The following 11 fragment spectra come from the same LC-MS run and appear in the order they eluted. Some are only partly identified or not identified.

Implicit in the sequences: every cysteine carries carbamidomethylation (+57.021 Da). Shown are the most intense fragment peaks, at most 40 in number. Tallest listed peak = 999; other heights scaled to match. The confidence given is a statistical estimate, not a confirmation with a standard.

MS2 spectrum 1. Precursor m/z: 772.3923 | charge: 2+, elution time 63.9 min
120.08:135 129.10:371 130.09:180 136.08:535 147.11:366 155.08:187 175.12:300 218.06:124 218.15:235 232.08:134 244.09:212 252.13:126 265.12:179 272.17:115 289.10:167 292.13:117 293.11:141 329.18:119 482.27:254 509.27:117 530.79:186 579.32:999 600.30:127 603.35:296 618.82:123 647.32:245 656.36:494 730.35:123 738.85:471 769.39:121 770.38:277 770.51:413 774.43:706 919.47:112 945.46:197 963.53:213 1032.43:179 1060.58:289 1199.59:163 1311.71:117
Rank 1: ACPGPPPPSPEPLAR with an M+1 precursor
Chance of being right: 0.90
Molecular formula: C68H107N19O20S; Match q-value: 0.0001
Fragment assignments: 175.12: y_1+, 232.08: b_2+, 252.13: int PGP, 482.27: y_9++, 530.79: y_10++, 579.32: y_11++, 656.36: y_13++, 963.53: y_9+, 1060.58: y_10+, 1311.71: y_13+

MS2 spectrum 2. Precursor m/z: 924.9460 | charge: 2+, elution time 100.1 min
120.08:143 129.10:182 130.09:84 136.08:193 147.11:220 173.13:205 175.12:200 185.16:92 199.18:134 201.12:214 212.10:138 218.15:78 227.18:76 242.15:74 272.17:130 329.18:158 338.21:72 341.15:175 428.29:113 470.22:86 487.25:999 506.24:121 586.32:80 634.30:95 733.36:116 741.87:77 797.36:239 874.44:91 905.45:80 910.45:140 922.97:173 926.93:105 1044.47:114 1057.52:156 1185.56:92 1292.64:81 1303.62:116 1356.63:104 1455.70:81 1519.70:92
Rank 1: SLQYGNQFIYQSM(+15.99)PR with an M+1 precursor
Chance of being right: 0.99
Molecular formula: C82H122N22O25S; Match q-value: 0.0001
Fragment assignments: 120.08: Imm-F, 136.08: Imm-Y, 173.13: a_2+, 175.12: y_1+, 201.12: b_2+, 272.17: y_2+, 329.18: b_3+, 506.24: y_4+, 634.30: y_5+, 797.36: y_6+, 910.45: y_7+, 1057.52: y_8+, 1185.56: y_9+, 1292.64: y_11-CH4SO+, 1356.63: y_11+, 1455.70: y_12-CH4SO+, 1519.70: y_12+

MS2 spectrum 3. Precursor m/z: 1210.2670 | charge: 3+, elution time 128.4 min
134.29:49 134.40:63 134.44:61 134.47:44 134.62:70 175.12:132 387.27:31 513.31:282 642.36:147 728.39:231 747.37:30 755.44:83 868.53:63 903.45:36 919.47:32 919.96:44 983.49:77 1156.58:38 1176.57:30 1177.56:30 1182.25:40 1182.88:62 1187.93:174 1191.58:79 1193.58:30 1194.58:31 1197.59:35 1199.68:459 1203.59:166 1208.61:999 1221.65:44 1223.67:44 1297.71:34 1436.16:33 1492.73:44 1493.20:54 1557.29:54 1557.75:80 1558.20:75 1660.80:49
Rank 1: TTTWTRPIM(+15.99)QLAEDGASGSATNSNNHLIEPQIR with an M+3 precursor
Chance of being right: 0.90
Molecular formula: C152H245N47O54S; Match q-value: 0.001
Fragment assignments: 175.12: y_1+, 513.31: y_4+, 642.36: y_5+, 747.37: b_6+, 755.44: y_6+, 868.53: y_7+, 919.47: y_17++, 919.96: y_17++ M+1, 983.49: y_19++, 1187.93: precursor-CH4SO+++, 1197.59: y_23++, 1203.59: precursor-NH3+++, 1436.16: b_27++, 1660.80: b_14+

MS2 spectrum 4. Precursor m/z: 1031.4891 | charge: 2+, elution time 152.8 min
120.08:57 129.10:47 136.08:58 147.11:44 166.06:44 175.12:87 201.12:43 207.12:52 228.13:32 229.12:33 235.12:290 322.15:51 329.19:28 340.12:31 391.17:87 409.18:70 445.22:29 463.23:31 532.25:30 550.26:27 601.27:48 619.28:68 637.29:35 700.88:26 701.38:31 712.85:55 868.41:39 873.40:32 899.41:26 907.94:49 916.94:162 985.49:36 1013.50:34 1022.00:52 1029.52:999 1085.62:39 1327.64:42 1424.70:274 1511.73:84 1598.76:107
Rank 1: EVPHSSPPYYEFLWGPR with an M+1 precursor
Chance of being right: 0.90
Molecular formula: C99H133N23O26; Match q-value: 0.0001
Fragment assignments: 120.08: Imm-F, 136.08: Imm-Y, 175.12: y_1+, 201.12: a_2+, 207.12: int PH-CO, 229.12: b_2+, 235.12: int PH, 322.15: int PHS, 329.19: y_3+, 409.18: int PHSS, 445.22: b_4-H2O+, 463.23: b_4+, 532.25: b_5-H2O+, 550.26: b_5+, 619.28: b_6-H2O+, 637.29: b_6+, 712.85: y_11++, 868.41: y_14++, 907.94: y_15-H2O++, 916.94: y_15++, 1022.00: precursor-H2O++, 1327.64: y_10+, 1424.70: y_11+, 1511.73: y_12+, 1598.76: y_13+

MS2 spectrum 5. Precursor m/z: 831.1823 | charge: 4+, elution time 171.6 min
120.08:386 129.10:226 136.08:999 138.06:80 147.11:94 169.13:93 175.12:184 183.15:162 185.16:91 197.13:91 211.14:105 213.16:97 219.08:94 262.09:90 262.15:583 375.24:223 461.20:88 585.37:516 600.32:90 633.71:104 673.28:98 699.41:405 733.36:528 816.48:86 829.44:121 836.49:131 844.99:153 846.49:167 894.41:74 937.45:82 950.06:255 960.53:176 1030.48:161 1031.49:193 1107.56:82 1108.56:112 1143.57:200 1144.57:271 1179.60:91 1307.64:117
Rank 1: SSFTYYPDPSFEPLGPSGVLDVKPGSHVVLK with an M+2 precursor
Chance of being right: 0.60
Fragment assignments: 120.08: Imm-F, 129.10: y_1-H2O+, 136.08: Imm-Y, 147.11: y_1+, 461.20: int PSFE, 633.71: y_19+++, 673.28: int PDPSFE, 816.48: y_16++, 836.49: y_8+, 844.99: y_17++, 950.06: y_19++

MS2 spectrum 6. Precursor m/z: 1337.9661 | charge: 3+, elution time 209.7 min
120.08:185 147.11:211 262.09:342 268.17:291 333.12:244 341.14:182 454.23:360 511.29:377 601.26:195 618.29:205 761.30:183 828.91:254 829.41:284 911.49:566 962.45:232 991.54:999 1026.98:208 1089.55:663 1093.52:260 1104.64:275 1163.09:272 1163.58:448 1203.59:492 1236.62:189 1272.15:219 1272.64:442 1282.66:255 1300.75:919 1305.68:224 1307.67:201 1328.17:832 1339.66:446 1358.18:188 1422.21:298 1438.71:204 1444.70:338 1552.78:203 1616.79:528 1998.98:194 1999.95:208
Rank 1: ATIANM(+15.99)CPEYGATAAFFPVDEVSITYLVQTGRDEEK with an M+2 precursor
Chance of being right: 0.90
Molecular formula: C176H269N43O60S2; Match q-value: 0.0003
Fragment assignments: 120.08: Imm-F, 147.11: y_1+, 268.17: b_3-H2O+, 333.12: int ANM(+15.99), 454.23: b_5-NH3+, 601.26: b_6-NH3+, 618.29: b_6+, 761.30: b_7-NH3+, 962.45: y_8+, 1089.55: y_19++, 1163.09: y_20++, 1163.58: y_20++ M+1, 1236.62: y_21++, 1272.15: y_22++, 1272.64: y_22++ M+1, 1358.18: y_24++, 1422.21: y_26++, 1438.71: y_12+, 1616.79: y_29++

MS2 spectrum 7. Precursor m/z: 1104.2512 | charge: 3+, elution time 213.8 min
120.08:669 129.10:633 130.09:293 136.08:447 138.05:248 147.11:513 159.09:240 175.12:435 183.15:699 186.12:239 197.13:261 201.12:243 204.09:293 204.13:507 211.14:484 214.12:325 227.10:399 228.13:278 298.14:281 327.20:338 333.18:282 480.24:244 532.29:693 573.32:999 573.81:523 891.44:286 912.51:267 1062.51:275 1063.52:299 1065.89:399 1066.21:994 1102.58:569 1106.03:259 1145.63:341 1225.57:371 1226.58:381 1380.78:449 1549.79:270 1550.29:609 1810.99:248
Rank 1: LPPEVANFM(+15.99)QLVELDVSRNDIPEIPESIK with an M+2 precursor
Chance of being right: 0.55
Fragment assignments: 120.08: Imm-F, 129.10: y_1-H2O+, 130.09: y_1-NH3+, 147.11: y_1+, 183.15: a_2+, 211.14: b_2+, 573.32: y_5+, 912.51: y_8+, 1065.89: y_28+++, 1066.21: y_28+++ M+1, 1549.79: y_27++, 1550.29: y_27++ M+1

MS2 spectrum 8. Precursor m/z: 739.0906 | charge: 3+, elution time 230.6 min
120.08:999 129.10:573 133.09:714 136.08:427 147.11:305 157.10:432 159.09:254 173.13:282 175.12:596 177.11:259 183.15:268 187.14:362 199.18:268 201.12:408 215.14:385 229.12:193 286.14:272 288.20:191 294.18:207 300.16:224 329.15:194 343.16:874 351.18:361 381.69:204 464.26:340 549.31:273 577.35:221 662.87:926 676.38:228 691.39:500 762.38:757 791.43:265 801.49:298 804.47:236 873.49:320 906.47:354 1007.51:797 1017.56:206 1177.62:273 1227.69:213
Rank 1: (+43.01)-VAHILNISPPLNLNPVWFK
Chance of being right: 0.85
Molecular formula: C106H163N27O25; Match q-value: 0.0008
Fragment assignments: 120.08: Imm-F, 129.10: y_1-H2O+, 147.11: y_1+, 159.09: Imm-W, 294.18: y_2+, 351.18: b_3+, 464.26: b_4+, 577.35: b_5+, 662.87: y_11++, 676.38: y_5+, 691.39: b_6+, 804.47: b_7+, 873.49: b_8-H2O+, 1227.69: y_10+

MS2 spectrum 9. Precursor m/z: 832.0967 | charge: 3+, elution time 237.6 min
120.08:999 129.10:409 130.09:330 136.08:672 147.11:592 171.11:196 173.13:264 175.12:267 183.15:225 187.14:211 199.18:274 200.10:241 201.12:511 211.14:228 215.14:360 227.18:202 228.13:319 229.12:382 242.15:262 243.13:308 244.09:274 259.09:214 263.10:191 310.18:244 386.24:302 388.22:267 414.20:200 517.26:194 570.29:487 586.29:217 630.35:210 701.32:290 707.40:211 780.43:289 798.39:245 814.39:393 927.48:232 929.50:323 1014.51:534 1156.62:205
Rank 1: QGLN(+0.98)GVPILSEEELSLLDEFYK
Chance of being right: 0.90
Molecular formula: C113H176N24O39
Fragment assignments: 120.08: Imm-F, 129.10: y_1-H2O+, 130.09: y_1-NH3+, 136.08: Imm-Y, 147.11: y_1+, 171.11: int GL, 173.13: int LS-CO, 183.15: int PI-CO, 199.18: int IL-CO, 201.12: int LS, 211.14: int PI, 215.14: int EL-CO, 227.18: int IL, 229.12: int LN(+0.98), 243.13: int EL, 259.09: int EE, 310.18: y_2+, 414.20: b_4+, 570.29: b_6+, 586.29: y_4+, 701.32: y_5+, 780.43: b_8+, 814.39: y_6+, 927.48: y_7+, 1014.51: y_8+

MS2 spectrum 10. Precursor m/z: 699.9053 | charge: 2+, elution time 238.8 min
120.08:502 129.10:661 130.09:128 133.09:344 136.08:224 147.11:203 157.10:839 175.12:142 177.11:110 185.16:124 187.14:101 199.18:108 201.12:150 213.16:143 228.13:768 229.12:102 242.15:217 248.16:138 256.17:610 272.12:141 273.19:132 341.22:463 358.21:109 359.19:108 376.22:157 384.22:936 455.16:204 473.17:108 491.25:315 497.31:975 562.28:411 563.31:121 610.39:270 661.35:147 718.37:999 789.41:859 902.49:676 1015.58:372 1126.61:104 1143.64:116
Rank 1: (+43.01)-IVQLLAGVADQTK
Chance of being right: 0.90
Molecular formula: C61H107N17O20; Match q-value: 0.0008
Fragment assignments: 129.10: a_1+, 130.09: y_1-NH3+, 147.11: y_1+, 157.10: b_1+, 228.13: int VQ, 242.15: int QL, 248.16: y_2+, 256.17: b_2+, 341.22: int VQL, 358.21: y_3-H2O+, 359.19: y_3-NH3+, 376.22: y_3+, 384.22: b_3+, 491.25: y_4+, 497.31: b_4+, 562.28: y_5+, 610.39: b_5+, 661.35: y_6+, 718.37: y_7+, 789.41: y_8+, 902.49: y_9+, 1015.58: y_10+, 1126.61: y_11-NH3+, 1143.64: y_11+

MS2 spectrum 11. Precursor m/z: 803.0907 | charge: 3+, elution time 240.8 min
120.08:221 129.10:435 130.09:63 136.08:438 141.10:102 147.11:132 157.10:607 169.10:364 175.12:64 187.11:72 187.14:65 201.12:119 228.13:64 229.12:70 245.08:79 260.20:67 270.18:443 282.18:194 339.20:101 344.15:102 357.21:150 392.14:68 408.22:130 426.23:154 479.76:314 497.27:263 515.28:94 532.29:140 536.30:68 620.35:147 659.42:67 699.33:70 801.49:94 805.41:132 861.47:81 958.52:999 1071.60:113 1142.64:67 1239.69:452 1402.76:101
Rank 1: (+43.01)-LLSSAFDEVYPALPSDVQTAIK
Chance of being right: 0.90
Molecular formula: C109H171N25O36; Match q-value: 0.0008
Fragment assignments: 120.08: Imm-F, 129.10: a_1+, 130.09: y_1-NH3+, 136.08: Imm-Y, 141.10: int PA-CO, 147.11: y_1+, 157.10: b_1+, 169.10: int PA, 201.12: int LS, 228.13: int VQ, 229.12: int EV, 245.08: int DE, 260.20: y_2+, 270.18: b_2+, 282.18: int PAL, 339.20: b_3-H2O+, 344.15: int DEV, 357.21: b_3+, 392.14: int FDE, 426.23: b_4-H2O+, 479.76: y_9++, 497.27: b_5-H2O+, 515.28: b_5+, 536.30: y_10++, 620.35: y_12++, 861.47: y_8+, 958.52: y_9+, 1071.60: y_10+, 1142.64: y_11+, 1239.69: y_12+, 1402.76: y_13+

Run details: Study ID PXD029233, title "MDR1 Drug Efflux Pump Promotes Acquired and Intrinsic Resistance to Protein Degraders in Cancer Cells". The sample was taken from Homo sapiens. Digestion was done with trypsin. How were the ions fragmented? By HCD.